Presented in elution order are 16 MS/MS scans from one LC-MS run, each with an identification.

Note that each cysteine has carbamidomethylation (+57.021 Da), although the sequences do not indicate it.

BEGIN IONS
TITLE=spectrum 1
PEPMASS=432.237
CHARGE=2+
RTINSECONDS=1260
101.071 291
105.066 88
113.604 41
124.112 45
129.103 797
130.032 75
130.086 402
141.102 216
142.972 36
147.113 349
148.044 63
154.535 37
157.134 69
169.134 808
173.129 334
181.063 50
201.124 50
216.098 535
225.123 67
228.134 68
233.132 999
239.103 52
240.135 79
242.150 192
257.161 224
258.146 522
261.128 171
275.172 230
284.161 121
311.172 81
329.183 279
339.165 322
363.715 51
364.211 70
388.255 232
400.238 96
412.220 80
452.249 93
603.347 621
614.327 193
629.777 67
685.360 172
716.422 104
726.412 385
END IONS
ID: M[+15.9949]ISQLQK (99%)
Marked peaks: y1 +K = 147.113 | y2 +Q = 275.172 | y3 +L = 388.255 | y5 +SQ = 603.347 | y6 +I = 716.422 | b2 +M[+15.9949]I = 261.128 | y1-H2O = 129.103 | y1-NH3 = 130.086 | y2-H2O = 257.161 | y2-NH3 = 258.146 | b3-CH4SO = 284.161 | b4-CH4SO = 412.220 | a2 = 233.132 | parent-CH4SO 2+ = 400.238 | int. ISQ-H2O = 311.172 | int. ISQ = 329.183 | imm(Q) = 101.071

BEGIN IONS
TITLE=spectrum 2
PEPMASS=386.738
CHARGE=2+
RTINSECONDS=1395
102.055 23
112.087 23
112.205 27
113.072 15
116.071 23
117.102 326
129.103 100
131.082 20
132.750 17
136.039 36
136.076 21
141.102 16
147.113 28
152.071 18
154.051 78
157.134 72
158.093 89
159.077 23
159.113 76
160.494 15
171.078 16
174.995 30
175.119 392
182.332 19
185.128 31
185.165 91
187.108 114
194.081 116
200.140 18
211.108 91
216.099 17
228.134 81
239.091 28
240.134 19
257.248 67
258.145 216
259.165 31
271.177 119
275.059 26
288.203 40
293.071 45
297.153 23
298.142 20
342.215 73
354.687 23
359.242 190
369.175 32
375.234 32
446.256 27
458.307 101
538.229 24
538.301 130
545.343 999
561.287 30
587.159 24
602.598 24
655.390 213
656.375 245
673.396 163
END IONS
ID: VQSVALR (99%)
Marked peaks: y1 +R = 175.119 | y2 +L = 288.203 | y3 +A = 359.242 | y4 +V = 458.307 | y5 +S = 545.343 | y6 +Q = 673.396 | b2 +VQ = 228.134 | y1-NH3 = 158.093 | y2-NH3 = 271.177 | y3-NH3 = 342.215 | y6-H2O = 655.390 | y6-NH3 = 656.375 | b2-NH3 = 211.108 | b3-H2O = 297.153 | b3-NH3 = 298.142 | a2 = 200.140 | int. AL-CO = 157.134 | int. SV-CO = 159.113 | int. AL = 185.128 | int. SV = 187.108 | int. QS = 216.099 | int. SVA-H2O = 240.134 | int. SVA = 258.145 | imm(R-NH3) = 112.087

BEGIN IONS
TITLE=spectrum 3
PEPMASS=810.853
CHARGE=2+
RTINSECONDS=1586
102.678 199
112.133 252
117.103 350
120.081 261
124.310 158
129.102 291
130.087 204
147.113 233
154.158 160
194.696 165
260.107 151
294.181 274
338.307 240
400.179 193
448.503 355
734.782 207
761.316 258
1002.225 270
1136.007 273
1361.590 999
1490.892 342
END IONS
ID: VCSGGSSEREDYFK (90%)
Marked peaks: y1 +K = 147.113 | y2 +F = 294.181 | y12 = 1361.590 | y13 2+ +C = 761.316 | b2 +VC = 260.107 | y1-H2O = 129.102 | y1-NH3 = 130.087 | imm(F) = 120.081

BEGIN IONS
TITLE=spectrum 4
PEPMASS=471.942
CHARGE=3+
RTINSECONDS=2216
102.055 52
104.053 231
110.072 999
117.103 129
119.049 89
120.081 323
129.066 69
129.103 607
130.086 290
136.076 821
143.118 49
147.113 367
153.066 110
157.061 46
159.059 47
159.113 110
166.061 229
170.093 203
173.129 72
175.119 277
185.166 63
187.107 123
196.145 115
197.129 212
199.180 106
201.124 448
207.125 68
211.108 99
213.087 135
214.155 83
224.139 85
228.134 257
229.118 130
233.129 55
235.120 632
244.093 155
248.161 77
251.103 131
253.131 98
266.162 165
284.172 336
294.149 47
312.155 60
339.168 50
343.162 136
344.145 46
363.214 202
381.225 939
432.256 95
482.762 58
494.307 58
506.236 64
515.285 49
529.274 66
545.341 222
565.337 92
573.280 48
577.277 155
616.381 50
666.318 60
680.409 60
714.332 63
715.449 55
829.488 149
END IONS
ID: LIDDKNAVIASVR (90%)
Marked peaks: y1 +R = 175.119 | y4 +ASV = 432.256 | y5 +I = 545.341 | y7 +AV = 715.449 | y8 +N = 829.488 | a2 = 199.180
Apparently also in the isolation window: VQDIDYSVIPHK/3 at m/z 471.92, with y1 = 147.113 | b2 = 228.134 | y2 = 284.172 | b3 = 343.162 | y3 = 381.225 | y4 = 494.307 | y6 = 680.409

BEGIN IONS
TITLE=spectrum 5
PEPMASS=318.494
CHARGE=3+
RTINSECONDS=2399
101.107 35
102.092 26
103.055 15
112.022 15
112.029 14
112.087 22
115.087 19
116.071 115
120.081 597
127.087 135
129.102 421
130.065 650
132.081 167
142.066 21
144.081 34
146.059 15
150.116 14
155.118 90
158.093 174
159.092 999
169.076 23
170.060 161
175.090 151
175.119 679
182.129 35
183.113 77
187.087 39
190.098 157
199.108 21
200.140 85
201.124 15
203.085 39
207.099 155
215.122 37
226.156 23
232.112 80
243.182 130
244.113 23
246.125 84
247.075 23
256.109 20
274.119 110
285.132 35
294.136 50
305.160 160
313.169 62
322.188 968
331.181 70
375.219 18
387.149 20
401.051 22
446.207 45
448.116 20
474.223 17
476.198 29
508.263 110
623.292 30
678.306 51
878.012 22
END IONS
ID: KAMDWFR (99%)
Marked peaks: y1 +R = 175.119 | y2 +F = 322.188 | y3 +W = 508.263 | y4 +D = 623.292 | b2 +KA = 200.140 | b3 +M = 331.181 | b4 +D = 446.207 | y1-NH3 = 158.093 | y2-NH3 = 305.160 | y3-NH3 2+ = 246.125 | b2-H2O = 182.129 | b2-NH3 = 183.113 | b3-H2O = 313.169 | a1 = 101.107 | int. AM-CO = 175.090 | int. AM = 203.085 | int. MD = 247.075 | imm(R-NH3) = 112.087 | imm(F) = 120.081 | imm(W) = 159.092

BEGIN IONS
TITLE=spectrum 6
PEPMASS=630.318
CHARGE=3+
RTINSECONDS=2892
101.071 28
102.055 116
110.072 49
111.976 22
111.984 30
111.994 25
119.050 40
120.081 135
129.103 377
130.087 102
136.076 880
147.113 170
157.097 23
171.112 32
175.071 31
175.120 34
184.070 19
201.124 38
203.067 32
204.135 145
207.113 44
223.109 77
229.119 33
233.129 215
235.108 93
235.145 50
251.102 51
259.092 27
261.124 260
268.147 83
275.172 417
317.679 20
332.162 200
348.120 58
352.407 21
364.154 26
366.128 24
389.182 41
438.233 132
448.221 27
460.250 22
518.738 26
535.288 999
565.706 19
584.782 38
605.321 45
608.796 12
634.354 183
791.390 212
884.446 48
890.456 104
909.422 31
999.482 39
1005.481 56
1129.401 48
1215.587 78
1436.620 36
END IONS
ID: KLSFEEGVDSYVPYAGK (99%)
Marked peaks: y1 +K = 147.113 | y2 +G = 204.135 | y3 +A = 275.172 | y4 +Y = 438.233 | y5 +P = 535.288 | y5 2+ = 268.147 | y6 +V = 634.354 | y6 2+ = 317.679 | y8 +SY = 884.446 | y9 +D = 999.482 | b5 = 605.321 | b7 +EG = 791.390 | b8 +V = 890.456 | b9 +D = 1005.481 | y1-H2O = 129.103 | y1-NH3 = 130.087 | int. GV = 157.097 | int. DS-CO = 175.071 | int. LS = 201.124 | int. DS = 203.067 | int. SF-CO = 207.113 | int. SY-CO = 223.109 | int. PY-CO = 233.129 | int. SF = 235.108 | int. SY = 251.102 | int. EE = 259.092 | int. PY = 261.124 | int. PYA = 332.162 | int. DSY-H2O = 348.120 | int. DSY = 366.128 | int. PYAG = 389.182 | imm(E) = 102.055 | imm(F) = 120.081 | imm(Y) = 136.076

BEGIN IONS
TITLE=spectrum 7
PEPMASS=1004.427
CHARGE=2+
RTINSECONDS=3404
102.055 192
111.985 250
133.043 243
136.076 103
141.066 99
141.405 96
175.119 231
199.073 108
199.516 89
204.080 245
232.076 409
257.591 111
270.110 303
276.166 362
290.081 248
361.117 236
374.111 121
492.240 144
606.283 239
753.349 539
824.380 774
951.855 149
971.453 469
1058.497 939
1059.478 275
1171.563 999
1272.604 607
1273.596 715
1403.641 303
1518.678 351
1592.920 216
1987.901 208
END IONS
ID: ACEEDMTLSFAFNSETR (99%)
Marked peaks: y1 +R = 175.119 | y2 +T = 276.166 | y4 +SE = 492.240 | y5 +N = 606.283 | y6 +F = 753.349 | y7 +A = 824.380 | y8 +F = 971.453 | y9 +S = 1058.497 | y10 +L = 1171.563 | y11 +T = 1272.604 | y12 +M = 1403.641 | y13 +D = 1518.678 | b2 +AC = 232.076 | b3 +E = 361.117 | a2 = 204.080 | int. CE = 290.081 | imm(E) = 102.055 | imm(C(cam)) = 133.043

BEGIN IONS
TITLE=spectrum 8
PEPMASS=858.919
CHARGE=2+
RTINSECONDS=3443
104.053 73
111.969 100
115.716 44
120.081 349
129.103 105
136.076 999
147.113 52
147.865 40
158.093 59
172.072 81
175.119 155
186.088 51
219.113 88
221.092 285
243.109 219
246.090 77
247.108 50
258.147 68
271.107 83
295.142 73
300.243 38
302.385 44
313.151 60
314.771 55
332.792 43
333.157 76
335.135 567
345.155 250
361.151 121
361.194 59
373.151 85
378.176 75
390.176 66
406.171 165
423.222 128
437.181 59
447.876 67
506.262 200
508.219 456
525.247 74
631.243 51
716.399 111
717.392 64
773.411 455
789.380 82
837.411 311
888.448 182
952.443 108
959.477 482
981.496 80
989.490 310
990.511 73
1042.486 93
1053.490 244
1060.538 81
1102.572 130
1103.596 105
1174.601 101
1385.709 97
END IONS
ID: MNSPNTLGINWQWR (90%)
Marked peaks: y1 +R = 175.119 | y2 +W = 361.194 | y5 +NWQ = 789.380 | y7 +GI = 959.477 | b2 +MN = 246.090 | b10 = 1042.486 | y1-NH3 = 158.093 | imm(M) = 104.053

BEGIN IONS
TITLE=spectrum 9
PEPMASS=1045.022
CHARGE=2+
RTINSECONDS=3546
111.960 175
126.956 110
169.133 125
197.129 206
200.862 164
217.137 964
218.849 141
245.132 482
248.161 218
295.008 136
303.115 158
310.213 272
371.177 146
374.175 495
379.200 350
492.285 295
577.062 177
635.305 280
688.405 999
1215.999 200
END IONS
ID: MIEVNGMGQACPIPVIMTK (90%)
Marked peaks: y2 +TK = 248.161 | y3 +M = 379.200 | y4 +I = 492.285 | y6 +PV = 688.405 | b2 +MI = 245.132 | b3 +E = 374.175 | a2 = 217.137 | int. PV-CO = 169.133 | int. PV = 197.129 | int. NGM = 303.115 | int. IPV = 310.213 | int. CPI = 371.177

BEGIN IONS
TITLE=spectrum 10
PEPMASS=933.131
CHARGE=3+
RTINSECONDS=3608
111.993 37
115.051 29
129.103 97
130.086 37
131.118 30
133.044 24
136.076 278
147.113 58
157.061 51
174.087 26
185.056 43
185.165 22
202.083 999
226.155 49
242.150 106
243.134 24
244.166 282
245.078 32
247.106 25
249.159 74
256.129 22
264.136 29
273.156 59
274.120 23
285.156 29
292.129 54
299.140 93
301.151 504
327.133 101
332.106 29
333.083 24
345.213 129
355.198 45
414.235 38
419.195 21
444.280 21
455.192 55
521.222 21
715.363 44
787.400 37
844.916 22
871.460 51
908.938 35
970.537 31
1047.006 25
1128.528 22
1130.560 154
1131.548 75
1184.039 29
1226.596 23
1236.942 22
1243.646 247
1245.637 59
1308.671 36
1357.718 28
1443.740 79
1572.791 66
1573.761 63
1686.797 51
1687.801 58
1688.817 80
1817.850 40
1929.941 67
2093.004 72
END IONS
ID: SNVLQYYLEDESIICVRPSGTEPK (99%)
Marked peaks: y1 +K = 147.113 | y2 +P = 244.166 | y7 = 715.363 | y8 +R = 871.460 | y9 +V = 970.537 | y10 +C = 1130.560 | y11 +I = 1243.646 | y13 +SI = 1443.740 | y14 +E = 1572.791 | y15 +D = 1687.801 | y16 2+ +E = 908.938 | y17 +L = 1929.941 | y18 +Y = 2093.004 | y18 2+ = 1047.006 | y19 2+ +Y = 1128.528 | b2 +SN = 202.083 | b3 +V = 301.151 | b4 +L = 414.235 | y1-H2O = 129.103 | y1-NH3 = 130.086 | y2-H2O = 226.155 | y3-H2O = 355.198 | y11-NH3 = 1226.596 | y20-NH3 2+ = 1184.039 | b2-NH3 = 185.056 | a2 = 174.087 | a3 = 273.156 | int. LQ = 242.150 | int. LE = 243.134 | int. ED = 245.078 | int. QY-CO = 264.136 | int. IC = 274.120 | int. QY = 292.129 | int. YY-CO = 299.140 | int. YY = 327.133 | int. DES = 332.106 | int. QYY = 455.192 | int. YLED = 521.222 | imm(C(cam)) = 133.044 | imm(Y) = 136.076 | y15 iso1 = 1688.817

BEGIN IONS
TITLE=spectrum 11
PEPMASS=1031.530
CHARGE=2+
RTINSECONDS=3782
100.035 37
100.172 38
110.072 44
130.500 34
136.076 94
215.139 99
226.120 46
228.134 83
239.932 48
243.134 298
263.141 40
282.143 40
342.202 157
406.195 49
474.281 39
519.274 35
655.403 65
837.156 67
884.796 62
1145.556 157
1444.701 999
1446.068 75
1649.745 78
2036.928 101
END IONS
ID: ELVYIPTTPAETSGELWR (90%)
Marked peaks: y3 +LWR = 474.281 | y10 = 1145.556 | y13 +PTT = 1444.701 | b2 +EL = 243.134 | b3 +V = 342.202 | a2 = 215.139 | int. VY = 263.141 | imm(Y) = 136.076

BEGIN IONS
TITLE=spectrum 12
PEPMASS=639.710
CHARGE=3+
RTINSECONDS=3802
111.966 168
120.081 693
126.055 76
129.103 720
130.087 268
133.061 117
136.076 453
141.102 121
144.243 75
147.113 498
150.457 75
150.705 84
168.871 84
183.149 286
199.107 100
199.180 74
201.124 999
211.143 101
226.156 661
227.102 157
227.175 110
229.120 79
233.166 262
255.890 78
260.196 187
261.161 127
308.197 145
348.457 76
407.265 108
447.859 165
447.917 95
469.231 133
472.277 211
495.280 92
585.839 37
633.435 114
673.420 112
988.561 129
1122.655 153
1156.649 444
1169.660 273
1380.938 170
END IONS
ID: DLPPLPKPAPEELIFIK (90%)
Marked peaks: y1 +K = 147.113 | y2 +I = 260.196 | y3 +F = 407.265 | y5 +LI = 633.435 | y8 +PEE = 988.561 | y10 +PA = 1156.649 | b2 +DL = 229.120 | y1-H2O = 129.103 | y1-NH3 = 130.087 | a2 = 201.124 | int. LPP = 308.197 | int. PEEL = 469.231 | imm(F) = 120.081

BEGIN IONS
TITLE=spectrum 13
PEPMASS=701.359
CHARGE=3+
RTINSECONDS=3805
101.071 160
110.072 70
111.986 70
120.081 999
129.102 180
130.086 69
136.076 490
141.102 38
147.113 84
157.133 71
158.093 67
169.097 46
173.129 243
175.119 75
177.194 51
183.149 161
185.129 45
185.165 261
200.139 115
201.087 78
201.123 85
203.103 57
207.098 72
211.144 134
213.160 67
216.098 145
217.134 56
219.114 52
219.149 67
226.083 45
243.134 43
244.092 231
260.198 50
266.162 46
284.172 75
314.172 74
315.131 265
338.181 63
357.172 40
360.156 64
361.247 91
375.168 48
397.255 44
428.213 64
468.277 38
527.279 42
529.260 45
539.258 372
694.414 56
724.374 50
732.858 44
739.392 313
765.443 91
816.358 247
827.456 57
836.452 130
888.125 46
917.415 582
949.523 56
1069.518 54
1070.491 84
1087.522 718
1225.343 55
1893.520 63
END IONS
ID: LVNEAIEFVGLTNYSNYR (90%)
Marked peaks: y1 +R = 175.119 | y2 +Y = 338.181 | y4 +SN = 539.258 | y6 +NY = 816.358 | y7 +T = 917.415 | y9 +GL = 1087.522 | b2 +LV = 213.160 | b5 +NEA = 527.279 | y1-NH3 = 158.093 | y9-H2O = 1069.518 | y9-NH3 = 1070.491 | a2 = 185.165 | int. AI-CO = 157.133 | int. AI = 185.129 | int. TN = 216.098 | int. NE-H2O = 226.083 | int. IE = 243.134 | int. NE = 244.092 | int. EAI = 314.172 | int. NEA = 315.131 | int. NEAI = 428.213 | imm(F) = 120.081 | imm(Y) = 136.076
Apparently also in the isolation window: AEAKEPLPILFQAGYLTIK/3 at m/z 701.40, with y1 = 147.113 | b2 = 201.087 | y2 = 260.198 | y3 = 361.247 | b5 = 529.260 | y6 = 694.414 | b8 = 836.452

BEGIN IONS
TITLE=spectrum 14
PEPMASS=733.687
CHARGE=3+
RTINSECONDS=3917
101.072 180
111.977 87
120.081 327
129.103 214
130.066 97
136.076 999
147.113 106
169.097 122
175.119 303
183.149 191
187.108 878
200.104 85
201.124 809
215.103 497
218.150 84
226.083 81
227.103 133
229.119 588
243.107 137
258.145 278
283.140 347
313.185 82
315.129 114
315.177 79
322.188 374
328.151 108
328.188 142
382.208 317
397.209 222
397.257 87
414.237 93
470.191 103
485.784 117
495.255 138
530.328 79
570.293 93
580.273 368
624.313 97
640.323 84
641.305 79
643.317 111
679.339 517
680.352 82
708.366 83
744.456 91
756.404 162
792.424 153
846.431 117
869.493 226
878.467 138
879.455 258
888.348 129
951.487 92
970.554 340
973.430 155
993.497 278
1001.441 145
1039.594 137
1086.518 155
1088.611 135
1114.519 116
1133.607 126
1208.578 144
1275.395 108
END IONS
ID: DVLSFM[+15.9949]NPASQNSLVEEFR (99%)
Marked peaks: y1 +R = 175.119 | y2 +F = 322.188 | y4 +EE = 580.273 | y5 +V = 679.339 | y6 +L = 792.424 | y7 +S = 879.455 | y8 +N = 993.497 | y10 +SQ = 1208.578 | y11 2+ +A = 640.323 | b2 +DV = 215.103 | b3 +L = 328.188 | b4-H2O = 397.209 | a2 = 187.108 | int. NPA = 283.140 | int. NSLV = 414.237 | imm(Q) = 101.072 | imm(F) = 120.081

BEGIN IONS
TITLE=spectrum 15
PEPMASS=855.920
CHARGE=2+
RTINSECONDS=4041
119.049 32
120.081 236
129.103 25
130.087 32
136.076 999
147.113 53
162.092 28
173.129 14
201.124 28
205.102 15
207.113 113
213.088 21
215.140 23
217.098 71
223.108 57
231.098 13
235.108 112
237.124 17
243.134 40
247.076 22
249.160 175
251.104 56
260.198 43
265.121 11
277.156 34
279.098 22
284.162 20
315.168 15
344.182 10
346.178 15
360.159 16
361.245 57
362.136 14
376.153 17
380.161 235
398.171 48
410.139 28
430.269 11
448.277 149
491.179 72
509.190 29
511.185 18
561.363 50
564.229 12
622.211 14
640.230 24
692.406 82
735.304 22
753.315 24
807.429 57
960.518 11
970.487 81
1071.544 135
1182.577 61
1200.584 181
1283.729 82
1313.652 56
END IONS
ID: FSYIETYDMLSTLK (99%)
Marked peaks: y1 +K = 147.113 | y2 +L = 260.198 | y3 +T = 361.245 | y4 +S = 448.277 | y5 +L = 561.363 | y6 +M = 692.406 | y7 +D = 807.429 | y8 +Y = 970.487 | y9 +T = 1071.544 | y10 +E = 1200.584 | b2 +FS = 235.108 | b3 +Y = 398.171 | y1-H2O = 129.103 | y1-NH3 = 130.087 | y4-H2O = 430.269 | y10-H2O = 1182.577 | b2-H2O = 217.098 | b3-H2O = 380.161 | a2 = 207.113 | int. LS-CO = 173.129 | int. LS = 201.124 | int. ET-H2O = 213.088 | int. TL = 215.140 | int. SY-CO = 223.108 | int. ET = 231.098 | int. TY-CO = 237.124 | int. IE = 243.134 | int. DM = 247.076 | int. YI-CO = 249.160 | int. SY = 251.104 | int. TY = 265.121 | int. YI = 277.156 | int. YD = 279.098 | int. IET = 344.182 | int. DML = 360.159 | int. YDM = 410.139 | int. ETYD = 509.190 | int. TYDM = 511.185 | imm(F) = 120.081 | imm(Y) = 136.076

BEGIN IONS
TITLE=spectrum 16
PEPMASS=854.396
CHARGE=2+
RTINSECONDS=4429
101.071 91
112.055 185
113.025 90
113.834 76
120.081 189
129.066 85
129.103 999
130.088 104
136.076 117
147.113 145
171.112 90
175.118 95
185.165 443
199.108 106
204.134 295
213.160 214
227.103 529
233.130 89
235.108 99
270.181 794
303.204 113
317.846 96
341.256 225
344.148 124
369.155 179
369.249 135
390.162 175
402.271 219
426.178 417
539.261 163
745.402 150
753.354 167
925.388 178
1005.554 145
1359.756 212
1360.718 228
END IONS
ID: [-17.0265]-QWAGIMIGDEAYAGSR (90%)
Marked peaks: y1 +R = 175.118 | y7 = 753.354 | y9 +GD = 925.388 | b3 +[-17.0265]-QWA = 369.155 | b4 +G = 426.178 | b5 +I = 539.261 | imm(Q) = 101.071 | imm(Y) = 136.076

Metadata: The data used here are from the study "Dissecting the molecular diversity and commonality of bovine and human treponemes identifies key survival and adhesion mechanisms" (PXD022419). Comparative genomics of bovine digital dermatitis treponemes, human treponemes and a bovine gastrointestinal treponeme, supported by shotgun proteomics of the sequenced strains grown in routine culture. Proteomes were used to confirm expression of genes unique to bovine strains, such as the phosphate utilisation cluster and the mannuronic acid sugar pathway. The proteins were cleaved with trypsin. Data were collected on Q Exactive.